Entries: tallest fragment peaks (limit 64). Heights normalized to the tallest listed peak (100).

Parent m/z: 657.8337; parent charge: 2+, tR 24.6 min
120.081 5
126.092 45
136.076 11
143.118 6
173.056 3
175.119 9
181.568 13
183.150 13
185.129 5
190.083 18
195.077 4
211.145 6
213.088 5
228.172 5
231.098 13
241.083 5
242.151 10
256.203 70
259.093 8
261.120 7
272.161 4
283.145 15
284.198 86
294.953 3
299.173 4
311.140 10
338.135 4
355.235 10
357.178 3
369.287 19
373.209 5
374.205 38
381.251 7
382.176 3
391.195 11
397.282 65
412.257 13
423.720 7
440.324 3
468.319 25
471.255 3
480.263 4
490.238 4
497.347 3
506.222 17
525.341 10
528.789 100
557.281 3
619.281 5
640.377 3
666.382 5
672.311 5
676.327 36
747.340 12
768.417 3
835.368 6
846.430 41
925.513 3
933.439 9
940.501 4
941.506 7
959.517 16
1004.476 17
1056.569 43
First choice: EEPLK(ac)K(ac)DSER
Confidence: 90%
Also possible: none
PTMs: acetylation on K5 and acetylation on K6; Molecular formula: C55H91N15O22; Precursor error: +5.0 ppm; Backbone bonds with an ion: 7 of 9; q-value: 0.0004; Protein match: Protein BNI4 (BNI4, P53858); Species: Saccharomyces cerevisiae; Observed mass: 1313.653 Da
Matched peaks: 175.12 y(1) | 391.20 y(3) | 506.22 y(4) | 676.33 y(5) | 846.43 y(6) | 423.72 y(6)++ | 959.52 y(7) | 480.26 y(7)++ | 1056.57 y(8) | 528.79 y(8)++ | 259.09 b(2) | 941.51 y(7)-H2O | 471.26 y(7)-H2O++ | 241.08 b(2)-H2O | 338.14 b(3)-H2O | 231.10 a(2) | 381.25 internal-PLK(ac) | 666.38 internal-PLK(ac)K(ac)D | 126.09 immonium K(ac)-NH3 | 143.12 immonium K(ac)

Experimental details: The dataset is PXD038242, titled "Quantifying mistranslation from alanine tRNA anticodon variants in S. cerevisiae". The biological material was derived from Saccharomyces cerevisiae. Conditions of this sample: material: cells; medium: medium lacking leucine and uracil. Digestion protease: trypsin. Mass spectrometer Orbitrap Eclipse, fragmentation HCD.